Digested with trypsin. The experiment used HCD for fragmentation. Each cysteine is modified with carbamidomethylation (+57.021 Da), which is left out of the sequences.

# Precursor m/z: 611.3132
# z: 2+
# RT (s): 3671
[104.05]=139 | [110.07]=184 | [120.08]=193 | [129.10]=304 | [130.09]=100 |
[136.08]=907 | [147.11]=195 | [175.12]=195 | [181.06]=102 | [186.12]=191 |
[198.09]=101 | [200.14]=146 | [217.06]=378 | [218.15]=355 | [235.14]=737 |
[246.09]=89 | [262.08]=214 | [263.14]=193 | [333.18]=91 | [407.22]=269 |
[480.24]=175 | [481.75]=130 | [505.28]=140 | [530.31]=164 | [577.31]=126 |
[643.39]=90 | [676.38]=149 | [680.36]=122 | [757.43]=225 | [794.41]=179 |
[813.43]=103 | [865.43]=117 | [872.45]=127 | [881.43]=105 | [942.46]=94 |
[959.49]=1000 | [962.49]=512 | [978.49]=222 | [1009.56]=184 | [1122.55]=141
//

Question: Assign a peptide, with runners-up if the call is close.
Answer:
1. VYSDNLNLQR (prob. 99%)

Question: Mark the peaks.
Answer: 175.12 is y1; 530.31 is y4; 643.39 is y5; 757.43 is y6; 872.45 is y7; 959.49 is y8; 480.24 is y8^2+; 1122.55 is y9; 263.14 is b2; 942.46 is y8-NH3; 235.14 is a2; 136.08 is immonium Y

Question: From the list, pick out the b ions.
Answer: b2.

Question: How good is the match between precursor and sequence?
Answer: -2.5 ppm, based on a calculated m/z of 611.3148.

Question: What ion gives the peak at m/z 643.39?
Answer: You are looking at y5 at m/z 643.39, which corresponds to the last 5 residues (LNLQR), charge 1+.